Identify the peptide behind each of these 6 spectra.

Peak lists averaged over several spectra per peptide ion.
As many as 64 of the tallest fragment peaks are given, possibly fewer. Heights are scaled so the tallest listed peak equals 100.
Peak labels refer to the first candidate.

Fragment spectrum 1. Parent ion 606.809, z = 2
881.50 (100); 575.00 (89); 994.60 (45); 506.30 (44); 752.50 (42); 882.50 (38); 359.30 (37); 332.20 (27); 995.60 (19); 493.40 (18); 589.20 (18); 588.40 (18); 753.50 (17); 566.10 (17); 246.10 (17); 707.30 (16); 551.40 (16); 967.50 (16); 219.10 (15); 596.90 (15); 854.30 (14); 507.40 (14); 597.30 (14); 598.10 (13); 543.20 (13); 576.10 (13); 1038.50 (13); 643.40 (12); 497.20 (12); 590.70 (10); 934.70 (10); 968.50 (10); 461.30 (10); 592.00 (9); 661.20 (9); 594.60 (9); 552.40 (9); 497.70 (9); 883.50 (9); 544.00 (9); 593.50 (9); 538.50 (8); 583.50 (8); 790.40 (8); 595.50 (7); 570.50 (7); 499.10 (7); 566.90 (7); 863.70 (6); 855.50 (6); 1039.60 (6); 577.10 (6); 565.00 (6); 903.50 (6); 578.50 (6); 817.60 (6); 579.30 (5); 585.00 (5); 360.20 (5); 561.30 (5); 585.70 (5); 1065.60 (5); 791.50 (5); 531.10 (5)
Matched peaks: 246.10 = y_2 +AR | 359.30 = y_3 +L | 506.30 = y_4 +F | 752.50 = y_6 +M(+15.99)V | 881.50 = y_7 +E | 994.60 = y_8 +L | 1065.60 = y_9 +A | 219.10 = b_2 +M(+15.99)A | 332.20 = b_3 +L | 461.30 = b_4 +E | 707.30 = b_6 +M(+15.99)V | 854.30 = b_7 +F | 967.50 = b_8 +L | 1038.50 = b_9 +A | 588.40 = y_5-NH3 | 360.20 = y_3 iso1 | 507.40 = y_4 iso1 | 753.50 = y_6 iso1 | 882.50 = y_7 iso1 | 968.50 = b_8 iso1 | 995.60 = y_8 iso1 | 1039.60 = b_9 iso1
Peptide: M(+15.99)ALEM(+15.99)VFLAR
Certainty: almost certain
Bond coverage: 8 of 9
Species: Rattus norvegicus
Stretches of unproven order: M5-V6

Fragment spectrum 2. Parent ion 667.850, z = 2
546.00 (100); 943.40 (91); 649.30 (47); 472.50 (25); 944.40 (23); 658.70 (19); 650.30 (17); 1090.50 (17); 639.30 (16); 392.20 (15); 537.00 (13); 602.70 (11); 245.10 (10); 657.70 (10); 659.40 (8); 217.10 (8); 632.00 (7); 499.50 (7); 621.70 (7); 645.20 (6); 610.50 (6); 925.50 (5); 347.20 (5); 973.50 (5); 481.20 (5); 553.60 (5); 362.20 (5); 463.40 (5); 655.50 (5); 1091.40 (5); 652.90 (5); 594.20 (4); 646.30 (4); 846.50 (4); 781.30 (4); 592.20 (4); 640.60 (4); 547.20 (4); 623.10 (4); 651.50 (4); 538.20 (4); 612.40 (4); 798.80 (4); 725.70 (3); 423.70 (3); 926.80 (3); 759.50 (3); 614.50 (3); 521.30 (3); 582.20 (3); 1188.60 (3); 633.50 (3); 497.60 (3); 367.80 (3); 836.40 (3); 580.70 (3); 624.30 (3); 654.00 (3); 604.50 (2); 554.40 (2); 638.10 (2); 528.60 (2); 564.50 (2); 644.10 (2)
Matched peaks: 362.20 = y_3 +SQK | 612.40 = y_5 +IH | 759.50 = y_6 +F | 846.50 = y_7 +S | 423.70 = y_7(2+) | 943.40 = y_8 +P | 472.50 = y_8(2+) | 1090.50 = y_9 +F | 546.00 = y_9(2+) | 602.70 = y_10(2+) +L | 245.10 = b_2 +ML | 392.20 = b_3 +F | 836.40 = b_7 | 973.50 = b_8 +H | 1188.60 = b_10 +SQ | 481.20 = y_4-H2O | 925.50 = y_8-H2O | 537.00 = y_9-H2O(2+) | 217.10 = a_2 | 658.70 = precursor-H2O(2+) | 944.40 = y_8 iso1 | 1091.40 = y_9 iso1
Peptide: MLFPSFIHSQK
Certainty: almost certain
Bond coverage: 9 of 10
Species: Rattus norvegicus
Stretches of unproven order: S9-Q10

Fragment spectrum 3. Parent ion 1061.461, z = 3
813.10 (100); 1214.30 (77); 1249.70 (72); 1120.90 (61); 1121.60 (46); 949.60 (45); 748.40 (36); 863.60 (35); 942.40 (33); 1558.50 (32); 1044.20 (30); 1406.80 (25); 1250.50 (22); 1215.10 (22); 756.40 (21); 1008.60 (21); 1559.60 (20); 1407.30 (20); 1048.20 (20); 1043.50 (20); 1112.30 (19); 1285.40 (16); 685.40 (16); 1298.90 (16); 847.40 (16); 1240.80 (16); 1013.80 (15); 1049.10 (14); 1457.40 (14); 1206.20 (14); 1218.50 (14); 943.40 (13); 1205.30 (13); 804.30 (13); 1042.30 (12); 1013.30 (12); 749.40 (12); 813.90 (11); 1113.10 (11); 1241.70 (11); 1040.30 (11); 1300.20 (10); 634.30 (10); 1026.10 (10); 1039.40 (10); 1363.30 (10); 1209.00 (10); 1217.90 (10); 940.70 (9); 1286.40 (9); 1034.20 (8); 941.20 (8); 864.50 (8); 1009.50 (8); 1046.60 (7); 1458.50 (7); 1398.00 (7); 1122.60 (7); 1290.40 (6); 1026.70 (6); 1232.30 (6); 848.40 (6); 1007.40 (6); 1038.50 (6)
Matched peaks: 634.30 = y_6 | 748.40 = y_7 +N | 847.40 = y_8 +V | 813.10 = y_14(2+) | 863.60 = y_15(2+) +T | 949.60 = y_17(2+) +GD | 1013.80 = y_18(2+) +Q | 1120.90 = y_20(2+) +QS | 1214.30 = y_21(2+) +W | 1249.70 = y_22(2+) +A | 1363.30 = y_24(2+) +QV | 1406.80 = y_25(2+) +S | 685.40 = b_7 | 756.40 = b_8 +A | 942.40 = b_9 +W | 1558.50 = b_15 | 1218.50 = b_22(2+) | 1209.00 = b_22-H2O(2+) | 749.40 = y_7 iso1 | 848.40 = y_8 iso1 | 943.40 = b_9 iso1 | 1559.60 = b_15 iso1
Peptide: GVDVSQVAWQSQGDTPC(+57.02)SC(+57.02)C(+57.02)IVNNSNGSR
Certainty: almost certain
Bond coverage: 12 of 28
Species: Rattus norvegicus
Stretches of unproven order: G1-V4, Q6-V7, Q10-S11, G13-D14, P16-I21, N24-R29

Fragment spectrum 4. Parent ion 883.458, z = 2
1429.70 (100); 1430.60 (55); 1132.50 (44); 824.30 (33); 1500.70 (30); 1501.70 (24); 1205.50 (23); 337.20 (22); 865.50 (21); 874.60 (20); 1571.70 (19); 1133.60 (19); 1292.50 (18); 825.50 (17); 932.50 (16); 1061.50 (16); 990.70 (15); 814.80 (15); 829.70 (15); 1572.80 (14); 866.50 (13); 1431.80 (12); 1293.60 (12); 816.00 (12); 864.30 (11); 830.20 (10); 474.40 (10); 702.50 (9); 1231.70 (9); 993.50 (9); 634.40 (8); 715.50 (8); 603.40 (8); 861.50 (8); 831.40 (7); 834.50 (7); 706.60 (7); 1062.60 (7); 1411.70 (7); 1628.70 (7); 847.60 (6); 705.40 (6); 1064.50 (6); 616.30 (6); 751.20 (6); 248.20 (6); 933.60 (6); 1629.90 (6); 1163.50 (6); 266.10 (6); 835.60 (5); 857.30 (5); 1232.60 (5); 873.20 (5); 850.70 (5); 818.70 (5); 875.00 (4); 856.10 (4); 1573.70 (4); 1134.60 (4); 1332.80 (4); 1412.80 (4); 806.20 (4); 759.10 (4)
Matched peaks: 474.40 = y_4 | 603.40 = y_5 +E | 702.50 = y_6 +V | 831.40 = y_7 +E | 932.50 = y_8 +T | 1061.50 = y_9 +E | 1132.50 = y_10 +A | 1231.70 = y_11 +V | 1429.70 = y_13 +PT | 715.50 = y_13(2+) | 1500.70 = y_14 +A | 1571.70 = y_15 +A | 1628.70 = y_16 +G | 814.80 = y_16(2+) | 266.10 = b_3 +HGA | 337.20 = b_4 +A | 634.40 = b_7 +PTV | 705.40 = b_8 +A | 834.50 = b_9 +E | 1064.50 = b_11 +TE | 1163.50 = b_12 +V | 1292.50 = b_13 +E | 1411.70 = y_13-H2O | 248.20 = b_3-H2O | 874.60 = precursor-H2O(2+) | 933.60 = y_8 iso1 | 1062.60 = y_9 iso1 | 1133.60 = y_10 iso1 | 1232.60 = y_11 iso1 | 1293.60 = b_13 iso1 | 1412.80 = y_13-H2O iso1 | 1430.60 = y_13 iso1 | 1501.70 = y_14 iso1 | 1572.80 = y_15 iso1
Peptide: HGAAPTVAETEVELSVR
Certainty: almost certain
Bond coverage: 12 of 16
Species: Rattus norvegicus
Stretches of unproven order: P5-T6, L14-R17

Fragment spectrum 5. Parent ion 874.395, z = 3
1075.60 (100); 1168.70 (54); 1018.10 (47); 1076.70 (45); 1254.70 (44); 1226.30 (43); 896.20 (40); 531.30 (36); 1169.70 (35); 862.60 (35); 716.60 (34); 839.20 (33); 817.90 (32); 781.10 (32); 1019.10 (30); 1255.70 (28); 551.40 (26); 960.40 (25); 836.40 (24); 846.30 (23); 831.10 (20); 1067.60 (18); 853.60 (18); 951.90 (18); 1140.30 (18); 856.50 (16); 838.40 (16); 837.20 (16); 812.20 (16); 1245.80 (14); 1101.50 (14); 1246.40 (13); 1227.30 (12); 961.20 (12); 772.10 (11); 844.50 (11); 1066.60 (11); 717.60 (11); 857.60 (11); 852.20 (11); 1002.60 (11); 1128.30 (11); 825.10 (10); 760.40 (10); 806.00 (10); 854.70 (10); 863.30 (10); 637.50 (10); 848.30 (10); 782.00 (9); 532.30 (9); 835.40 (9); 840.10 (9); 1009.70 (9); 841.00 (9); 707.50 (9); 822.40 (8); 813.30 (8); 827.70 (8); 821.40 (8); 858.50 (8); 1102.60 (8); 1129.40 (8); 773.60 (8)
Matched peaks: 531.30 = y_5 | 760.40 = y_7 +TK | 1002.60 = y_9 +NQ | 1101.50 = y_10 +V | 637.50 = y_12(2+) +GD | 716.60 = y_14(2+) +GT | 781.10 = y_15(2+) +E | 896.20 = y_17(2+) +TE | 960.40 = y_18(2+) +E | 1018.10 = y_19(2+) +D | 1075.60 = y_20(2+) +D | 1140.30 = y_21(2+) +E | 1168.70 = y_22(2+) +G | 1226.30 = y_23(2+) +D | 817.90 = y_23(3+) | 1254.70 = y_24(2+) +G | 532.30 = y_5 iso1 | 1102.60 = y_10 iso1
Peptide: IGDGEDDETEEGTGDVNQTKPSLSK
Certainty: almost certain
Bond coverage: 15 of 24
Species: Rattus norvegicus
Stretches of unproven order: T9-E10, G12-T13, G14-D15, N17-Q18, T19-K20, P21-K25

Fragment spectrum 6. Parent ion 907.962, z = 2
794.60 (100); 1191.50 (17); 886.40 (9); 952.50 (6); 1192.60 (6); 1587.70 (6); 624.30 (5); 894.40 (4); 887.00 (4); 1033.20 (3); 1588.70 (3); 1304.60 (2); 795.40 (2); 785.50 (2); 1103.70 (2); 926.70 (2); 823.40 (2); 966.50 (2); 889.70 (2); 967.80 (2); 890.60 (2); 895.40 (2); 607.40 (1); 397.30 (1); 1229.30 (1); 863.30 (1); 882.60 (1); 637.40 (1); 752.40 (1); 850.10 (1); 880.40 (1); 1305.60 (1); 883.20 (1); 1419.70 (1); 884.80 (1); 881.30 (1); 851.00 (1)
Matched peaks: 894.40 = y_8 | 1191.50 = y_11 +PSI | 1304.60 = y_12 +L | 1587.70 = y_15 +PAD | 794.60 = y_15(2+) | 624.30 = b_6 | 895.40 = y_8 iso1 | 1192.60 = y_11 iso1 | 1305.60 = y_12 iso1 | 1588.70 = y_15 iso1
Peptide: NIPADLPSIAADFVEDK
Certainty: almost certain
Bond coverage: 4 of 16
Species: Rattus norvegicus
Stretches of unproven order: N1-I2, P3-D5, P7-I9, A10-K17

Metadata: Sample from Rattus norvegicus. Acquired with CID fragmentation. Fragment m/z values are accurate only to about 0.5.